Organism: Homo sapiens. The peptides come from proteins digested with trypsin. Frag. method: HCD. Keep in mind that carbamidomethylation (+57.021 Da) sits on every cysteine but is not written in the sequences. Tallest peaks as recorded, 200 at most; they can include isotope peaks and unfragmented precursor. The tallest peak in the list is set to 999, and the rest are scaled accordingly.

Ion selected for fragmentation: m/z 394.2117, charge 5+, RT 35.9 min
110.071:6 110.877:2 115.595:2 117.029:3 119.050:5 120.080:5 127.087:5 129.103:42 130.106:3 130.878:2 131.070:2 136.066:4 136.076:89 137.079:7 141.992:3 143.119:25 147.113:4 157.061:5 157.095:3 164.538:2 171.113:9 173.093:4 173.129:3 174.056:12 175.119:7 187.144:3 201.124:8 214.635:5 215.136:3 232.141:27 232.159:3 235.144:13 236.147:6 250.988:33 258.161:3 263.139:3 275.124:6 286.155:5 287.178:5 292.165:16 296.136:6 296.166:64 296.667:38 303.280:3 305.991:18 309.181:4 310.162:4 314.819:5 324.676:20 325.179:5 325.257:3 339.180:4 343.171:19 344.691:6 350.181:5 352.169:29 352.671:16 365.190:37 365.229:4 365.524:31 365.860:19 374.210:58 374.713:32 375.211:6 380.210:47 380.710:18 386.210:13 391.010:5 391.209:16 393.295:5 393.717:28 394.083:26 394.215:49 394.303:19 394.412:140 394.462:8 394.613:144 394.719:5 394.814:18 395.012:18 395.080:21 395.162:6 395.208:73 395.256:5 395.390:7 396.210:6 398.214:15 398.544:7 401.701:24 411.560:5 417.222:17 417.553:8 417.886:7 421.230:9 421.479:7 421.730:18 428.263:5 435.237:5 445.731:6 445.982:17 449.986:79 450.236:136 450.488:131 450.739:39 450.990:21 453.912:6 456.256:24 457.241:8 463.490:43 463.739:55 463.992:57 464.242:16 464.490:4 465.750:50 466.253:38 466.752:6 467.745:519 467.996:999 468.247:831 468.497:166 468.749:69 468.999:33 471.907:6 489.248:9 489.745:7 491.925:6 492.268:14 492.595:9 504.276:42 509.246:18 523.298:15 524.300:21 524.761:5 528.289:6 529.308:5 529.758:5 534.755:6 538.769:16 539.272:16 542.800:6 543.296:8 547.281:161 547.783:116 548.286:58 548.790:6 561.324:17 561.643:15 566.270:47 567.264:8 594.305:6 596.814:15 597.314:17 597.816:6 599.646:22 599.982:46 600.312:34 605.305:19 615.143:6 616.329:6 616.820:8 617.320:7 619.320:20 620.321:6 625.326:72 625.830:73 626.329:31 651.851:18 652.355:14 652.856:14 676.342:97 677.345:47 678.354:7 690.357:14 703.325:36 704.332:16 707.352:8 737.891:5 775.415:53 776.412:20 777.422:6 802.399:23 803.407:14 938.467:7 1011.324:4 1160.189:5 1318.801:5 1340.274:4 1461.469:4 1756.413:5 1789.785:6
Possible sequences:
#1 VADRLYGVYKVHGNYGR [firm, 99%]
Elemental formula: C89H135N27O24
Bonds covered: 11 of 16
Measured neutral mass: 1966.022 Da
Order taken from the database: V1-A2, D3-Y6, N14-Y15
Peaks accounted for: y1+ +R at 175.119, y2+ +G at 232.141, y4+ +NY at 509.246, y5+ +G at 566.270, y6+ +H at 703.325, y6++ at 352.169, y7+ +V at 802.399, y7++ at 401.701, y8++ +K at 465.750, y9++ +Y at 547.281, y9+++ at 365.190, y10++ +V at 596.814, y10+++ at 398.214, y11++ +G at 625.326, y11+++ at 417.222, y15+++ at 599.646, b2+ +VA at 171.113, b7+ at 775.415, y5-NH3++ at 275.124, y8-NH3++ at 457.241, y9-NH3++ at 538.769, y11-NH3++ at 616.820, a2+ at 143.119, precursor^5 at 394.215, imm(H) at 110.071, imm(Y) at 136.076, imm(Y) M+1 at 137.079, y6++ M+1 at 352.671, y9+++ M+1 at 365.524, y9+++ M+2 at 365.860, y11+++ M+1 at 417.553, y11+++ M+2 at 417.886, y8++ M+1 at 466.253, y8++ M+2 at 466.752, y9-NH3++ M+1 at 539.272, y9++ M+1 at 547.783, y9++ M+2 at 548.286, y9++ M+3 at 548.790, y10++ M+1 at 597.314, y10++ M+2 at 597.816, y15+++ M+1 at 599.982, y15+++ M+2 at 600.312, y11-NH3++ M+1 at 617.320, y11++ M+1 at 625.830, y11++ M+2 at 626.329, y6+ M+1 at 704.332, b7+ M+1 at 776.412, b7+ M+2 at 777.422, y7+ M+1 at 803.407